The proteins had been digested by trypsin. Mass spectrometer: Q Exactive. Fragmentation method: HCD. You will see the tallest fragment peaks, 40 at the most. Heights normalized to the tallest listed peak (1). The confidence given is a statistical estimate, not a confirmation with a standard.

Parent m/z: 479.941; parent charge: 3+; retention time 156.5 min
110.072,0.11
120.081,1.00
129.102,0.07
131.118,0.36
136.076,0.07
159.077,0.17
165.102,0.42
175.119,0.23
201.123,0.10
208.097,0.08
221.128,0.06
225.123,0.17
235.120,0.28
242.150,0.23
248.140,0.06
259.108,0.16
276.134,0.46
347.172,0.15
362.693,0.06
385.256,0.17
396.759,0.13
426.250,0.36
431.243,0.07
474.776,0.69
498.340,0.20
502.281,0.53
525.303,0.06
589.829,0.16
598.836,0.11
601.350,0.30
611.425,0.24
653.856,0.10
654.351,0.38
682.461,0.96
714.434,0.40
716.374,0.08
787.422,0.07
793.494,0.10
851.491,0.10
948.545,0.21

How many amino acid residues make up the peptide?
The peptide is 12 residues long.

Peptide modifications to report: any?
No modification to report.

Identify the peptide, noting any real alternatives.
- LQFTPHLVPMVR: 99%

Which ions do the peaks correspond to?
110.072 → Imm-H
120.081 → Imm-F
175.119 → y1
225.123 → b2-NH3
235.120 → int. PH
242.150 → b2
362.693 → b6++
426.250 → y7++
474.776 → y8++
502.281 → y4
525.303 → y9++
589.829 → y10-H2O++
598.836 → y10++
601.350 → y5
653.856 → y11-H2O++
654.351 → y11-NH3++
714.434 → y6
851.491 → y7
948.545 → y8
Looks chimeric with: FQAILPLR (2+, m/z 479.30): b2 276.134, b3 347.172, y3 385.256, y4 498.340, y5 611.425, y6 682.461